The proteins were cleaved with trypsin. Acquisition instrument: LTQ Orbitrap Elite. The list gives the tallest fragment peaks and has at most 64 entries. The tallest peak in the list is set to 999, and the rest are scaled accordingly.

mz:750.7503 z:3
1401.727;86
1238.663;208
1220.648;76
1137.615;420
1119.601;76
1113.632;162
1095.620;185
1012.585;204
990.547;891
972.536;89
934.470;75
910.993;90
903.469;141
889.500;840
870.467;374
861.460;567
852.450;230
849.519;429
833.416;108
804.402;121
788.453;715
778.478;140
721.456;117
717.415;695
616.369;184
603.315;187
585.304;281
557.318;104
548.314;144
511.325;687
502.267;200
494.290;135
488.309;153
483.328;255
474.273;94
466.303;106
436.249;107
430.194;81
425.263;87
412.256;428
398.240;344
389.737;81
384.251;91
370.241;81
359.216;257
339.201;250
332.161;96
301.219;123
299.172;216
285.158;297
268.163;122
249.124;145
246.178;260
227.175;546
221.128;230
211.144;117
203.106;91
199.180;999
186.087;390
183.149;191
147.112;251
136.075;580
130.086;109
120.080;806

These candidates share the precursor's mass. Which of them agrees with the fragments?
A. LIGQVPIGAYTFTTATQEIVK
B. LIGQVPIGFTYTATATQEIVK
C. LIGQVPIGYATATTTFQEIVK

Best fit: A
Matching b and y ions: 20 for A, 14 for B and 14 for C.

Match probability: 0.99
Matched peaks: 120.08 [immonium F] | 130.09 [y(1)-NH3] | 136.08 [immonium Y] | 147.11 [y(1)] | 183.15 [int PI-CO] | 186.09 [int GQ] | 199.18 [a(2)] | 211.14 [int PI] | 221.13 [int TF-CO] | 227.18 [b(2)] | 246.18 [y(2)] | 249.12 [int TF] | 285.16 [int GQV] | 299.17 [int IGQ] | 339.20 [int PIGA] | 398.24 [int IGQV] | 412.26 [b(4)] | 430.19 [int ATQE] | 436.25 [y(8)-H2O++] | 483.33 [a(5)] | 488.31 [y(4)] | 502.27 [int PIGAY] | 511.33 [b(5)] | 603.32 [int PIGAYT] | 616.37 [y(5)] | 717.42 [y(6)] | 721.46 [b(7)] | 778.48 [b(8)] | 788.45 [y(7)] | 849.52 [b(9)] | 861.46 [y(16)-H2O++] | 870.47 [y(16)++] | 889.50 [y(8)] | 910.99 [y(17)-H2O++] | 972.54 [y(9)-H2O] | 990.55 [y(9)] | 1012.59 [b(10)] | 1095.62 [b(11)-H2O] | 1113.63 [b(11)] | 1119.60 [y(10)-H2O] | 1137.62 [y(10)] | 1220.65 [y(11)-H2O] | 1238.66 [y(11)] | 1401.73 [y(12)]